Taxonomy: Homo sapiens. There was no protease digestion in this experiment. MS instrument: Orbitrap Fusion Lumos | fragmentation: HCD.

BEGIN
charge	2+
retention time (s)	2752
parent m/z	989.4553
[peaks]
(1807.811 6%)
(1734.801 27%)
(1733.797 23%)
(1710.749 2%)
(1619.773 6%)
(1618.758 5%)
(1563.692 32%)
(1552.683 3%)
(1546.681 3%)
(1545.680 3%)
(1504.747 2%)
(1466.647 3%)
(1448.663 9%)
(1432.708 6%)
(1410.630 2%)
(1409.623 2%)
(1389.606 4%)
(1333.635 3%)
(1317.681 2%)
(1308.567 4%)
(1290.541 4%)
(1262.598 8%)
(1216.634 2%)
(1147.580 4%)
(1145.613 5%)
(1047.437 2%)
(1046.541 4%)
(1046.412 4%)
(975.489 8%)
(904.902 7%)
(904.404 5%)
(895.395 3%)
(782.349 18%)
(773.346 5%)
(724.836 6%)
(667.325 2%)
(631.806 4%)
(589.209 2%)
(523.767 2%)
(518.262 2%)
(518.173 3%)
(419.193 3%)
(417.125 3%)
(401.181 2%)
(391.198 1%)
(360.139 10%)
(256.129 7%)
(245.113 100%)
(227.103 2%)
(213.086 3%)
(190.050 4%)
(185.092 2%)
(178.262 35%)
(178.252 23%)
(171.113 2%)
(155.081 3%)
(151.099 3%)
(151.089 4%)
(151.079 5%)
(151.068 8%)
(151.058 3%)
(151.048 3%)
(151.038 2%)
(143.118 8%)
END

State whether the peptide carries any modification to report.
No, none.

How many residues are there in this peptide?
It has 19 residues.

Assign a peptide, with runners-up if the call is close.
AVPGTYVTRAEATDADDPE
Probability: 0.99

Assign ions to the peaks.
245.113 y2, 360.139 y3, 1290.541 y12, 1389.606 y13, 1552.683 y14, 1710.749 y16, 1807.811 y17, 904.404 y17(2+), 171.113 b2, 1145.613 b11, 1216.634 b12, 1317.681 b13, 1432.708 b14, 1618.758 b16, 1733.797 b17, 227.103 y2-18, 895.395 y17-18(2+), 143.118 a2, 256.129 int. PGT, 417.125 int. DADD, 419.193 int. PGTY, 518.262 int. PGTYV, 904.902 y17(2+) 13C, 1619.773 b16 13C, 1734.801 b17 13C

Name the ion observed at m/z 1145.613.
m/z: 1145.613 | Ion: b11 | Description: the first 11 residues (AVPGTYVTRAE), charge 1+

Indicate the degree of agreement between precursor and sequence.
Error in ppm: -0.1 (calculated m/z 989.4554).

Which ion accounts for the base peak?
The m/z 245.113 peak is y2, meaning the last 2 residues (PE), charge 1+.

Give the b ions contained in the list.
b2, b11, b12, b13, b14, b16 and b17.